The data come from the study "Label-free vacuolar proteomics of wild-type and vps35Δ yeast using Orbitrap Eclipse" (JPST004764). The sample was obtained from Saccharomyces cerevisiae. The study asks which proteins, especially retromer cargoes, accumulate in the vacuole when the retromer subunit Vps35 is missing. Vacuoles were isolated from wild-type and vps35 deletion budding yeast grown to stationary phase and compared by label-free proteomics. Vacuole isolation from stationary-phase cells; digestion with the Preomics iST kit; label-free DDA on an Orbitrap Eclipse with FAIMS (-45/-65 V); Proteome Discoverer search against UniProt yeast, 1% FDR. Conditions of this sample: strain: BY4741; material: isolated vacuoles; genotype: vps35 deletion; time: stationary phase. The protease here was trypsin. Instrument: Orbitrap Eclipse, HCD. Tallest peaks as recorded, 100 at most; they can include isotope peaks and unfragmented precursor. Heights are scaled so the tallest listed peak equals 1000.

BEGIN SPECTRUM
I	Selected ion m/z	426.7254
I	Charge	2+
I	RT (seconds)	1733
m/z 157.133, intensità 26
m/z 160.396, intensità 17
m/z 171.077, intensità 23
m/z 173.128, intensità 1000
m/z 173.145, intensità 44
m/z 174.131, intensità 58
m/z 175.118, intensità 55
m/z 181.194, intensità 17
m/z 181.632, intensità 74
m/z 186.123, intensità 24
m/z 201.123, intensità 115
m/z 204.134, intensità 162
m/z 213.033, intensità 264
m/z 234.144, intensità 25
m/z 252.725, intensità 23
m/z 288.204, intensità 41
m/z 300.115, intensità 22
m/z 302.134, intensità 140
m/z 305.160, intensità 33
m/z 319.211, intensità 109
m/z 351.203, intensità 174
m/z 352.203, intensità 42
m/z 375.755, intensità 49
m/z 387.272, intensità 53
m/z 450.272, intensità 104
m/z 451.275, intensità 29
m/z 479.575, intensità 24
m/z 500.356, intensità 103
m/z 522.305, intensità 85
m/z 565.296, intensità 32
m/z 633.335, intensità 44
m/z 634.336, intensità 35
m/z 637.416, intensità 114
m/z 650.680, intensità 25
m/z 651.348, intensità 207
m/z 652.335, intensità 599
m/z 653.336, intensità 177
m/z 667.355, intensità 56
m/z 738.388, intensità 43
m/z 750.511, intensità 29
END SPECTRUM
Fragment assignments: 204.134 = y2 +GK, 351.203 = y3 +F, 450.272 = y4 +V, 565.296 = y5 +D, 652.335 = y6 +S, 201.123 = b2 +SI, 186.123 = y2-H2O, 173.128 = a2, 302.134 = internal SDV, 174.131 = a2 isotope, 352.203 = y3 isotope, 451.275 = y4 isotope, 653.336 = y6 isotope
Suggested sequence: SISDVFGK - 0.99
Modifications: none | Chemical formula: C38H61N9O13 | Precursor mass error: -3.1 ppm | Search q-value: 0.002 | Source protein: Heat shock protein homolog SSE2 (SSE2, P32590) | Protein positions: 353-360 | Species: Saccharomyces cerevisiae | Measured neutral mass: 851.436 Da